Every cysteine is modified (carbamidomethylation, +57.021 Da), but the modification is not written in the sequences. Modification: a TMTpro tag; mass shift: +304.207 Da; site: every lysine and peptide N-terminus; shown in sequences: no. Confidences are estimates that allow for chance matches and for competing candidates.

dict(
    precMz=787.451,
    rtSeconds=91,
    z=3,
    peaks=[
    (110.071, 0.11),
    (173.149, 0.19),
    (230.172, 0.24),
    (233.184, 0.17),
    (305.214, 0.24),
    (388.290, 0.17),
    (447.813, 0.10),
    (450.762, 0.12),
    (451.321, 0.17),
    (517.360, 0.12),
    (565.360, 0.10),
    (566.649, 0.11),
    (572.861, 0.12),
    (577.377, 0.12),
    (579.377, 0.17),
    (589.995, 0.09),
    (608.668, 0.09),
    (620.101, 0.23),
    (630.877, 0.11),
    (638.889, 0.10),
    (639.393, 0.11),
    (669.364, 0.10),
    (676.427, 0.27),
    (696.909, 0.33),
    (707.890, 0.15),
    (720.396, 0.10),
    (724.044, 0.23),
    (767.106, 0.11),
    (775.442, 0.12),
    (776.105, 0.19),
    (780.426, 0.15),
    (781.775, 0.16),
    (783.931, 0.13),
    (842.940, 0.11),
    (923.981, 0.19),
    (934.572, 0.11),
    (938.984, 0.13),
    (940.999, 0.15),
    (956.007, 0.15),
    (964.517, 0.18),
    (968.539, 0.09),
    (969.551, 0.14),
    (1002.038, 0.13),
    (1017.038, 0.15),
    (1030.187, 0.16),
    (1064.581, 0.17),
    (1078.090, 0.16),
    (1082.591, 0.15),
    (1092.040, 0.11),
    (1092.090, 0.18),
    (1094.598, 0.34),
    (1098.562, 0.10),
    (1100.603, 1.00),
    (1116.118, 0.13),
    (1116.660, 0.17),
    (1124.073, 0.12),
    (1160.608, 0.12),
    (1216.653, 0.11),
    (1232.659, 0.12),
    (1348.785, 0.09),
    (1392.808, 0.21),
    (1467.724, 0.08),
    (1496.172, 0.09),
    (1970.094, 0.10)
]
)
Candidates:
  KRPATDDSSTQNK, probability 99%
Calculated monoisotopic mass: 2359.3277 Da
Share of listed intensity explained: 17%
Measured neutral mass: 2359.331 Da
Order not shown by the fragments: K1-R2, P3-D6, T10-Q11
Peaks accounted for: cleaved tag 305.214; y1 451.321; y2 565.360; b6-NH3++ 630.877; b6++ 639.393; b7++ 696.909; p-NH3+++ 781.775; b9++ 783.931; y6 968.539; b7 1392.808; y11 1467.724

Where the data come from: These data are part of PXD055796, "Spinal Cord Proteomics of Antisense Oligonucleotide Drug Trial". Organism(s): Homo sapiens. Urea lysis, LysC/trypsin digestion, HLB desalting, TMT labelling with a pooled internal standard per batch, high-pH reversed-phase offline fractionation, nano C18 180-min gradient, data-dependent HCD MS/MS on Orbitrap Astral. The sample: run type: fraction series; material: spinal cord tissue; extract: high-pH reversed-phase peptide fraction; fraction: 05. Protease for the digest: trypsin. Peptides were fragmented with HCD and the spectra were recorded on Orbitrap Astral.